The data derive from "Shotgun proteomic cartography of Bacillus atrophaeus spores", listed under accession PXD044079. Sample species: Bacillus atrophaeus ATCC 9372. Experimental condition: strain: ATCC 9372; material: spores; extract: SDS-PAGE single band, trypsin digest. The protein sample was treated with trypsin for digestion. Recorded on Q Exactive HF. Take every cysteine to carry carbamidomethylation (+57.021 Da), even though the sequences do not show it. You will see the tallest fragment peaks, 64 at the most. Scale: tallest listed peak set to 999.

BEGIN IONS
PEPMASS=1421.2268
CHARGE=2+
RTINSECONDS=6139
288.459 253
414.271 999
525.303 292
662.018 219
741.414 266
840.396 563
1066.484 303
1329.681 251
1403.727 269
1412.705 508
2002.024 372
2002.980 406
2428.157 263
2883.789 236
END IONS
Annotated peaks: {"y4": 414.271, "y5-NH3": 525.303, "y7": 741.414, "b9": 840.396, "b11": 1066.484, "precursor-NH3 2+": 1412.705, "y19": 2002.024, "b24": 2428.157}
Interpretation: SPFGGGVHTPELHADSLEGLVAQQPGLK
Probability: 60%